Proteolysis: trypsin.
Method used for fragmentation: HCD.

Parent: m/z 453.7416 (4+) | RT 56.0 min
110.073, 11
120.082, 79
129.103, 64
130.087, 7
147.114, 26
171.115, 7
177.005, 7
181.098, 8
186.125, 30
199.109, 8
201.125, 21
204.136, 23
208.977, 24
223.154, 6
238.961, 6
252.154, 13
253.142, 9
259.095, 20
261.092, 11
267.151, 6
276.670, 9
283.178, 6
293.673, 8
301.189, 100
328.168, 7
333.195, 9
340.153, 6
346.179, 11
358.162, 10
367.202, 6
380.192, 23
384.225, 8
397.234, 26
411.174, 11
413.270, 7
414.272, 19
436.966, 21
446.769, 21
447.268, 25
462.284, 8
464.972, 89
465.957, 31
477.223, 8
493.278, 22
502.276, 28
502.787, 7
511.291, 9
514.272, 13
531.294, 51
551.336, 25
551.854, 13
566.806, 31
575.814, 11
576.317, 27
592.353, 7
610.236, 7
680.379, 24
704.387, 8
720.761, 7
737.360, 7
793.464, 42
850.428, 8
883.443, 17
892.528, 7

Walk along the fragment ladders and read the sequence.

The precursor, m/z 453.7416 with charge state 4+, has neutral mass 1810.937 Da.

y series, read from the C-terminus, starting from water plus a proton (19.018):
y1 147.114: +128.096 = K
y2 204.136: +57.022 = G
y3 301.189: +97.053 = P
y4 414.272: +113.083 = L/I
y5 551.336: +137.064 = H
y6 680.379: +129.043 = E
y7 793.464: +113.085 = L/I
y8 892.528: +99.064 = V
From the end of the y ladder to the whole peptide (MH+): 919.42 = an unread stretch

b ladder from the N-terminus, baseline proton = 1.007:
b2 186.125: +185.118 = tentatively G + K, order unknown
b3 283.178: +97.053 = P
b4 384.225: +101.047 = T
b5 531.294: +147.069 = F

The complement of y 892.528 lies 389.13 from b 531.294: an unread stretch

What the steps support is {185.118}PTF{389.13}VLEHLPGK; they leave the rest open. Each L may be isoleucine.

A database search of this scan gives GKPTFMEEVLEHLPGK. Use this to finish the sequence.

185.118 Da is GK, whose residues add up to 185.116.
389.13 Da is MEE, whose residues add up to 389.126.
Calculated mass 1810.929 Da; observed 1810.937 Da.

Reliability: near certain, 99%
Interpreted peaks: 147.11 y1 +K, 204.14 y2 +G, 301.19 y3 +P, 414.27 y4 +L, 551.34 y5 +H, 680.38 y6 +E, 793.46 y7 +L, 397.23 y7 2+, 892.53 y8 +V, 446.77 y8 2+, 511.29 y9 2+ +E, 575.81 y10 2+ +E, 186.13 b2 +GK, 283.18 b3 +P, 384.23 b4 +T, 531.29 b5 +F, 129.10 y1-H2O, 130.09 y1-NH3, 566.81 y10-H2O 2+, 367.20 b4-NH3, 514.27 b5-NH3, 171.12 int PT-CO, 181.10 int PT-H2O, 199.11 int PT, 259.10 int EE, 261.09 int ME, 328.17 int PTF-H2O, 340.15 int EEV-H2O, 346.18 int PTF, 358.16 int EEV, 477.22 int PTFM, 493.28 int LEHL, 110.07 immonium H, 120.08 immonium F